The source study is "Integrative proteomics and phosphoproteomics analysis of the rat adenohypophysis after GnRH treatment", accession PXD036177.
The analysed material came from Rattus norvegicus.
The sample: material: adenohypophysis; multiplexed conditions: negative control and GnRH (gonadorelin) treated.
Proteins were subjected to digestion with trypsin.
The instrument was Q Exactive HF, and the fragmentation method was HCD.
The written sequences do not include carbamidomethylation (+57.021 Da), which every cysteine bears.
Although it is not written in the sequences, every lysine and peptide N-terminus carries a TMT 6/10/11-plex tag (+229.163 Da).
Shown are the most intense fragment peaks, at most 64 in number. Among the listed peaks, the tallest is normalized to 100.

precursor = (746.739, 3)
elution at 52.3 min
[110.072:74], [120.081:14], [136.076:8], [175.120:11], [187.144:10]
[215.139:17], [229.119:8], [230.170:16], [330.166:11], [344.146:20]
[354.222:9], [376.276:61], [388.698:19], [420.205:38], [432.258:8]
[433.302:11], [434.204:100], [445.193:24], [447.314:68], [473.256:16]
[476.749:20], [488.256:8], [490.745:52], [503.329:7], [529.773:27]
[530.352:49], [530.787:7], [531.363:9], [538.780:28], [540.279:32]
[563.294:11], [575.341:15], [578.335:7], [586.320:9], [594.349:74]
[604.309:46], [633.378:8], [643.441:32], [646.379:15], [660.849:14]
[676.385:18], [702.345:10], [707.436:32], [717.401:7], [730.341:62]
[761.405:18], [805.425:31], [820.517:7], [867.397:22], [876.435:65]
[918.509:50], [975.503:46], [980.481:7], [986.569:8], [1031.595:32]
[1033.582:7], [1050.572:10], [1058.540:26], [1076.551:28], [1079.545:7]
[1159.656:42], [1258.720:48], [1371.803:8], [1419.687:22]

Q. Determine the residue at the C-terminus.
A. Arginine, i.e. R.

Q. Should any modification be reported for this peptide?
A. No, none to report.

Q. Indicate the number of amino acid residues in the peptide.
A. 17 residues long.

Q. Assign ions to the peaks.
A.
| m/z | ion |
|---|---|
| 175.12 | y1 +R |
| 432.26 | y4 +SAV |
| 563.29 | y5 +M |
| 676.39 | y6 +I |
| 805.43 | y7 +E |
| 918.51 | y8 +L |
| 1031.60 | y9 +I |
| 1159.66 | y10 +Q |
| 1258.72 | y11 +V |
| 1371.80 | y12 +I |
| 473.26 | b2 +NE |
| 730.34 | b4 +PC |
| 867.40 | b5 +H |
| 434.20 | b5^2 |
| 980.48 | b6 +I |
| 490.75 | b6^2 |
| 1079.55 | b7 +V |
| 540.28 | b7^2 |
| 604.31 | b8^2 +Q |
| 660.85 | b9^2 +I |
| 717.40 | b10^2 +L |
| 702.35 | a4 |
| 110.07 | H immonium |
| 230.17 | intact tag |

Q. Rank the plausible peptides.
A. NEPCHIVQILEIMSAVR
Certainty: 99%

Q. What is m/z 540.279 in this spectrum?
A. The peak at m/z 540.279 belongs to b7^2, i.e. the first 7 residues (NEPCHIV), charge 2+.

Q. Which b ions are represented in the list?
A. b2, b4, b5, b6, b7, b8, b9 and b10.